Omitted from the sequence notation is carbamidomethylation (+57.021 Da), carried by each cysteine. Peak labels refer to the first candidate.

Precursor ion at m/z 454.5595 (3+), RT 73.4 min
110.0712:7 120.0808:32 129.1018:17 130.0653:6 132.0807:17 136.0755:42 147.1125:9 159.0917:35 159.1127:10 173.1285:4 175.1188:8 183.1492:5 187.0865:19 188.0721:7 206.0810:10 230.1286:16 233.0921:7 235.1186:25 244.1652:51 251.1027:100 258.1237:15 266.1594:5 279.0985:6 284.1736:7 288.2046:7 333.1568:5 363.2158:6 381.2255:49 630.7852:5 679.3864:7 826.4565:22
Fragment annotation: y1 +K at 147.1125, y2 +H at 284.1736, y3 +P at 381.2255, y6 +ANI at 679.3864, y7 +F at 826.4565, b2 +DY at 279.0985, y1-H2O at 129.1018, y2-H2O at 266.1594, y3-H2O at 363.2158, a2 at 251.1027, int(AW-CO) at 230.1286, int(PH) at 235.1186, int(AW) at 258.1237, int(FAN) at 333.1568, imm H at 110.0712, imm F at 120.0808, imm Y at 136.0755, imm W at 159.0917
Match: DYAWFANIPHK - 99%
Formula: C66H88N16O16
Mass error: +0.2 ppm
Explained intensity: 72%
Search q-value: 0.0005
Taxon: Solanum lycopersicum
Precursor neutral mass: 1360.657 Da

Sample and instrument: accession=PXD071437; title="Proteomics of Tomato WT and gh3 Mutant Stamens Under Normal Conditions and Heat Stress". The sample originates from Solanum lycopersicum. The sample: strain: Micro-Tom; material: stamens from 10 mm floral buds. Proteins were digested with trypsin. Instrument for these spectra: Q Exactive.